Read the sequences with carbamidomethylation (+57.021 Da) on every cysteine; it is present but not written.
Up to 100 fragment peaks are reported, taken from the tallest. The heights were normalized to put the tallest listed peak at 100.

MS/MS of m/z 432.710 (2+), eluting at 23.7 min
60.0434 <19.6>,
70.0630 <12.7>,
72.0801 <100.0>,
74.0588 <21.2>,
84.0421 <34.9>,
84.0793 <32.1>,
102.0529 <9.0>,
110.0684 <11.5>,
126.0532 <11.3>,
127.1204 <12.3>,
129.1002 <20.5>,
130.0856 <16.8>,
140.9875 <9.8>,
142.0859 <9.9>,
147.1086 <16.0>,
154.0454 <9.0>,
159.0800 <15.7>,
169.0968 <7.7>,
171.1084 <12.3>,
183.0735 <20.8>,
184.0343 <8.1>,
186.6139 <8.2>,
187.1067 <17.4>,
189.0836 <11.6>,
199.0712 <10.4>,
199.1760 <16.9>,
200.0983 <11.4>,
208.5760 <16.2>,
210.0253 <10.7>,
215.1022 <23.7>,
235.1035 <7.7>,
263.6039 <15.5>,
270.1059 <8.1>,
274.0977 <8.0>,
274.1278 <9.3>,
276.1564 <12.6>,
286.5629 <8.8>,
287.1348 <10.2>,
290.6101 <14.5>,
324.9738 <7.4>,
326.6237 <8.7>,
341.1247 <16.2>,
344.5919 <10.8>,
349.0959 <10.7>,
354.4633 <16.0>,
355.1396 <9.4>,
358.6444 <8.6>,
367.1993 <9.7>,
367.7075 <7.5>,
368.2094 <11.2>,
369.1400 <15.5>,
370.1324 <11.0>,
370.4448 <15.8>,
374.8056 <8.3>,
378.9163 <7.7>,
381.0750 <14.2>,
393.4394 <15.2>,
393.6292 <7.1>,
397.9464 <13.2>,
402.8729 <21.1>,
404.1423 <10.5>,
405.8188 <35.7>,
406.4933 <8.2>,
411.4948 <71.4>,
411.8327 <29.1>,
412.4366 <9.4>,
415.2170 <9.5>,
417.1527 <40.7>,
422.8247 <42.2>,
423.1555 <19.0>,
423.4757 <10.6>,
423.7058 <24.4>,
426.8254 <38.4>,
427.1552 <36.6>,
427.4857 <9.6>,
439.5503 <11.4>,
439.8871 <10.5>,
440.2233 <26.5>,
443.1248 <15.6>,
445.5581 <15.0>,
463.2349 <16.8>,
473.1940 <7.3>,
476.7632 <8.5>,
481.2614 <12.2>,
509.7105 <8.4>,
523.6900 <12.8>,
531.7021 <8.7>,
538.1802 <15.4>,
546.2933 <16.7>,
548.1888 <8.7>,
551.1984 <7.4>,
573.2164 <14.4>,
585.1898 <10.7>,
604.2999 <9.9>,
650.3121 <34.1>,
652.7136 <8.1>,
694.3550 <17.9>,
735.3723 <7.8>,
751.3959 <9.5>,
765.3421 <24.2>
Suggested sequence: VDTSWEK
Probability: 65%
Observed mass: 863.405 Da
Interpreted peaks:
* 60.0434 = S immonium
* 72.0801 = V immonium
* 74.0588 = T immonium
* 130.0856 = y1-NH3
* 187.1067 = a2
* 215.1022 = b2
* 276.1564 = y2
* 423.7058 = precursor-H2O^2
* 650.3121 = y5
* 765.3421 = y6

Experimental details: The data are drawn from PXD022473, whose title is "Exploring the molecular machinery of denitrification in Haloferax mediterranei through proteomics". The material is from Haloferax mediterranei ATCC 33500. The digestion used trypsin. How were the ions fragmented? By CID.